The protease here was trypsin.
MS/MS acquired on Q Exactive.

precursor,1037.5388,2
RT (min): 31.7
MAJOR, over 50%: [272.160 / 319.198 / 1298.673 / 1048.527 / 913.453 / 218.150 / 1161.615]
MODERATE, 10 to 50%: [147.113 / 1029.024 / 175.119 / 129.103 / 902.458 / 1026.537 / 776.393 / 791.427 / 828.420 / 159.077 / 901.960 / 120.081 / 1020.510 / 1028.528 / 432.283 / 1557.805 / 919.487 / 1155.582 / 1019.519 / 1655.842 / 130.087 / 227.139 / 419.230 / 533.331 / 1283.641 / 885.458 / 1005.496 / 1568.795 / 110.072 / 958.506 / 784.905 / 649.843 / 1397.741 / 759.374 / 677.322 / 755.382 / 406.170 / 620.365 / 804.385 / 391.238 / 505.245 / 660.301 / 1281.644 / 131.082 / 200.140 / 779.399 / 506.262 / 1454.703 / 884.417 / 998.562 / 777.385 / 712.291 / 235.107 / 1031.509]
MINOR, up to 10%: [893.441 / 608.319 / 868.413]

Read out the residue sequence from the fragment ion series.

Charge 2+ and m/z 1037.5388 put the neutral mass of the precursor at 2073.063 Da.

y ladder (C-terminus first), start = water + proton (19.018):
y1 147.113: +128.095 = K
y2 218.150: +71.037 = A
y3 319.198: +101.048 = T
y4 432.283: +113.085 = L/I
y5 533.331: +101.048 = T
y6 620.365: +87.034 = S
y8 791.427: +171.062 = a mass that would fit G + N
y9 919.487: +128.060 = Q
y10 1048.527: +129.040 = E
y11 1161.615: +113.088 = L/I
y12 1298.673: +137.058 = H
y13 1397.741: +99.068 = V
y15 1568.795: +171.054 = a mass that would fit G + N
y16 1655.842: +87.047 = S
Between the last y ion and the whole peptide (MH+): 418.23 = an unresolved gap

The b series goes from the N-terminus, and its starting value is a proton (1.007):
b2 159.077: +158.070 = a mass that would fit A + S, or G + T
b3 272.160: +113.083 = L/I
b4 419.230: +147.070 = F
b5 506.262: +87.032 = S
b7 677.322: +171.060 = a mass that would fit G + N
b8 776.393: +99.071 = V
b9 913.453: +137.060 = H
b10 1026.537: +113.084 = L/I
b11 1155.582: +129.045 = E
b12 1283.641: +128.059 = Q
b14 1454.703: +171.062 = a mass that would fit G + N

Partial sequence: [gap 158.070]LFS[gap 171.060]VHLEQ[gap 171.062]STLTAK. L is written for L/I.

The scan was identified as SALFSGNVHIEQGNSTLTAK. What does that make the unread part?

Gap 158.070 -> SA (158.069)
Gap 171.060 -> GN (171.064)
Gap 171.062 -> GN (171.064)
Calculated mass 2073.049 Da; observed 2073.063 Da.

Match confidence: 0.99
Interpreted peaks: y1 = 147.11, y2 = 218.15, y3 = 319.20, y4 = 432.28, y5 = 533.33, y6 = 620.37, y8 = 791.43, y9 = 919.49, y10 = 1048.53, y11 = 1161.62, y12 = 1298.67, y12++ = 649.84, y13 = 1397.74, y15 = 1568.80, y15++ = 784.91, y16 = 1655.84, y16++ = 828.42, y17++ = 901.96, y18++ = 958.51, b2 = 159.08, b3 = 272.16, b4 = 419.23, b5 = 506.26, b7 = 677.32, b8 = 776.39, b9 = 913.45, b10 = 1026.54, b11 = 1155.58, b12 = 1283.64, b14 = 1454.70, y1-H2O = 129.10, y1-NH3 = 130.09, y2-H2O = 200.14, y9-NH3 = 902.46, y10-NH3 = 1031.51, y12-NH3 = 1281.64, y17-NH3++ = 893.44, b7-NH3 = 660.30, b8-NH3 = 759.37, a2 = 131.08, a4 = 391.24, a9 = 885.46, prec-H2O++ = 1028.53, prec-NH3++ = 1029.02, internal FS = 235.11, internal FSGN = 406.17, Imm-H = 110.07, Imm-F = 120.08